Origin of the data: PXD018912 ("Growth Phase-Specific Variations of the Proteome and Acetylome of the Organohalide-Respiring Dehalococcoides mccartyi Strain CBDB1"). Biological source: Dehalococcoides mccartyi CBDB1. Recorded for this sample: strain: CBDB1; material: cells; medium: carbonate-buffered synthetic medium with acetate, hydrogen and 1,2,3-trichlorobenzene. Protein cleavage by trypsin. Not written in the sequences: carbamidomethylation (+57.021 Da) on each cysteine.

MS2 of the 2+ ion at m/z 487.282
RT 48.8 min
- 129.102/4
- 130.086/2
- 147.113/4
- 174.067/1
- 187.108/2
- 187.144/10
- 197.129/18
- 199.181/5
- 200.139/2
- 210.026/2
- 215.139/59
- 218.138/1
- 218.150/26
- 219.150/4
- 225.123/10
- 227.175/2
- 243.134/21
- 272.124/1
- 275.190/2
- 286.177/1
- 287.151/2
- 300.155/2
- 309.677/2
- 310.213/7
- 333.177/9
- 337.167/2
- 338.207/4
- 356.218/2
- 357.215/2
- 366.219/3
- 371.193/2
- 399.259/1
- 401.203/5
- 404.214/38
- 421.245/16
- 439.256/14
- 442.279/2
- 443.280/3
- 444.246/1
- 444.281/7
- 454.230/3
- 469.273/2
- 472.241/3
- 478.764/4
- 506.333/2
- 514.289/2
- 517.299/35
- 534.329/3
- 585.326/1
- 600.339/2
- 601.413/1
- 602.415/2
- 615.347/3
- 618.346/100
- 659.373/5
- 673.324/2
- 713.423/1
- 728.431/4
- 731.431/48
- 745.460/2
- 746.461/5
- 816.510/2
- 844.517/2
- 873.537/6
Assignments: {"147.113": "y1+", "218.150": "y2+", "333.177": "y3+", "404.214": "y4+", "517.299": "y5+", "618.346": "y6+", "309.677": "y6++", "731.431": "y7+", "366.219": "y7++", "844.517": "y8+", "243.134": "b2+", "356.218": "b3+", "129.102": "y1-H2O+", "130.086": "y1-NH3+", "200.139": "y2-H2O+", "600.339": "y6-H2O+", "713.423": "y7-H2O+", "357.215": "y7-H2O++", "225.123": "b2-H2O+", "338.207": "b3-H2O+", "439.256": "b4-H2O+", "215.139": "a2+", "478.764": "precursor-NH3++", "199.181": "int. LI-CO", "227.175": "int. LI", "286.177": "int. TIA", "300.155": "int. IAD", "371.193": "int. IADA", "399.259": "int. ITIA", "401.203": "int. TIAD"}
Top hit: ELITIADAK (99%)
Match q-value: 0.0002
Source protein: Orotidine 5'-phosphate decarboxylase (pyrF, Q3ZWB0)
Protein positions: 81-89
Residues whose order the peaks leave open: none